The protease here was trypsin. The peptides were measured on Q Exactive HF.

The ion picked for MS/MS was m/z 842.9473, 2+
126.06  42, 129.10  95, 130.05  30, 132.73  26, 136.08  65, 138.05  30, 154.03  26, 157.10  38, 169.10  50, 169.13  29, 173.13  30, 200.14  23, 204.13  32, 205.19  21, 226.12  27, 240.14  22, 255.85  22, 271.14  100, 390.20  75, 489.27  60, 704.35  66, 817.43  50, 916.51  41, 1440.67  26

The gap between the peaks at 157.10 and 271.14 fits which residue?
Between the peaks lies a gap of 114.04, matching asparagine (N), for which the residue mass is 114.04.

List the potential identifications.
1. VGNLGDNVVISQVGEGK | very strong, 99%

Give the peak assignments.
271.14 b3 | 129.10 a2 | 390.20 y4 | 704.35 y7 | 489.27 y5 | 817.43 y8 | 916.51 y9 | 157.10 b2 | 204.13 y2